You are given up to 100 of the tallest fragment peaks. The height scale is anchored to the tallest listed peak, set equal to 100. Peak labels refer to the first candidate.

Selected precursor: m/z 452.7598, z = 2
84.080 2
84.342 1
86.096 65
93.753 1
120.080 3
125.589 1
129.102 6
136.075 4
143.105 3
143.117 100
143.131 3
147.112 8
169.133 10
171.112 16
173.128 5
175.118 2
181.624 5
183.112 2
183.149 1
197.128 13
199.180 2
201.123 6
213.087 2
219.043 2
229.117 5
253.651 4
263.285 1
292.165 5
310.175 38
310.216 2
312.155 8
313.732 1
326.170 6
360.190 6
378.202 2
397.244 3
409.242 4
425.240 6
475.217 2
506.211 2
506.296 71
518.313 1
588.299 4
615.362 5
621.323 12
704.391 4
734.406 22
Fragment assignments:
147.11  y1+ +K
310.18  y2+ +Y
409.24  y3+ +V
506.30  y4+ +P
253.65  y4++
621.32  y5+ +D
734.41  y6+ +L
171.11  b2+ +GL
129.10  y1-H2O+
292.17  y2-H2O+
143.12  a2+
169.13  int PV-CO
197.13  int PV
201.12  int LD-CO
213.09  int DP
229.12  int LD
312.16  int DPV
326.17  int LDP
360.19  int PVY
425.24  int LDPV
475.22  int DPVY
84.08  imm(K-NH3)
86.10  imm(L/I)
136.08  imm(Y)
Best match: GLLDPVYK (confidence 0.99)
Elemental formula: C43H69N9O12
Mass error: -1.7 ppm
Matched intensity: 88%
Bonds covered: 6 of 7
Organism: Arabidopsis thaliana
Observed mass: 903.505 Da
Peptide ends: one end was not made by the enzyme

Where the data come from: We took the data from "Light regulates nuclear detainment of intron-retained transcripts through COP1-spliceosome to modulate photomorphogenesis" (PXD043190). The sample analysed here came from Arabidopsis thaliana. Experimental condition: genotype: DCS1 overexpression (YFP tag); treatment: immunoprecipitation bait DCS1 (YFP tag). The protease used was trypsin. The instrument was Orbitrap Fusion, and the fragmentation method was HCD.